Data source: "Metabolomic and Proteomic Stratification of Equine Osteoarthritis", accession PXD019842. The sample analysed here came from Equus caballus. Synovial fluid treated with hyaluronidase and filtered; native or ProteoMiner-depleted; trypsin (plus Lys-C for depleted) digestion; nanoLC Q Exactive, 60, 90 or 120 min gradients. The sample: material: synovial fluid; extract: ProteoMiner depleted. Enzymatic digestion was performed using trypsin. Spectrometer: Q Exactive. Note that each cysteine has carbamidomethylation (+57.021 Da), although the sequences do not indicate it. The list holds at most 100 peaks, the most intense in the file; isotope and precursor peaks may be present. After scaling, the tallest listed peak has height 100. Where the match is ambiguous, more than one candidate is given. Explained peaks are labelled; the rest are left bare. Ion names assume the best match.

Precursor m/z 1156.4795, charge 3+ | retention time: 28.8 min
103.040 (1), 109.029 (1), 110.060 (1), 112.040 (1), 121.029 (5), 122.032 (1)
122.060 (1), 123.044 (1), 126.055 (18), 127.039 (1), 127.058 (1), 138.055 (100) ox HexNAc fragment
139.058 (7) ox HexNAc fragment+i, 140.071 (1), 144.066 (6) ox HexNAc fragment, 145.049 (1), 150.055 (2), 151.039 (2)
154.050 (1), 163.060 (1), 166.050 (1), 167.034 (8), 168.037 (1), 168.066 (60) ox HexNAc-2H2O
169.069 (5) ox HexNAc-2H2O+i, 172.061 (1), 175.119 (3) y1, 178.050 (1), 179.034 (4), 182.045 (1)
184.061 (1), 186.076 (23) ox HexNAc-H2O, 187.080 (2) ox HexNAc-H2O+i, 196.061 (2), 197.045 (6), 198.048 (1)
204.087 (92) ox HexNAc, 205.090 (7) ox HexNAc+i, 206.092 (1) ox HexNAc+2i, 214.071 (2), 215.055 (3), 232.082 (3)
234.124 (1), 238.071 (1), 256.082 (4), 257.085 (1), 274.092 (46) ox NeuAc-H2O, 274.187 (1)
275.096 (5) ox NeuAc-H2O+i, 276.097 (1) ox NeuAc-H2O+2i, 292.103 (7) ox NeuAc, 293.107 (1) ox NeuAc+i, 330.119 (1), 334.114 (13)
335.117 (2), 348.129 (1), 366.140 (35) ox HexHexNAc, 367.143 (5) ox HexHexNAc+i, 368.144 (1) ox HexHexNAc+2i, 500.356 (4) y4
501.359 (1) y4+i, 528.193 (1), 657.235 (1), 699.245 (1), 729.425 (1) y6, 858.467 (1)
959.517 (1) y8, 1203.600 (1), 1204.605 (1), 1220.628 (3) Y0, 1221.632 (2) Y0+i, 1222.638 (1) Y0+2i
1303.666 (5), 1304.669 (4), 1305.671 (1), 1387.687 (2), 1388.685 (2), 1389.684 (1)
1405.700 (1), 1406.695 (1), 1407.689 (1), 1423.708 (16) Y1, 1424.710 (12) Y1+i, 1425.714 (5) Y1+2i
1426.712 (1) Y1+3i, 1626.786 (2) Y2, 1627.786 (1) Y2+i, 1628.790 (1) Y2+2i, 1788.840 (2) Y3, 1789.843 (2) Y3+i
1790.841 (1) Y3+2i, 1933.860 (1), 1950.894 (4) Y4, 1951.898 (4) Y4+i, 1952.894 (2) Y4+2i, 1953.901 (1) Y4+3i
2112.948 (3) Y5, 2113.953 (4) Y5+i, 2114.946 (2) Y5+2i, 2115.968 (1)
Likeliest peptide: N(HexNAc5Hex4NeuAc2)FTENDLLVR via the M+1 peak (prob. 90%)
PTMs: an N-glycan of composition HexNAc5Hex4NeuAc2 on N1
Bonds covered: 4 of 9
Organism: Equus caballus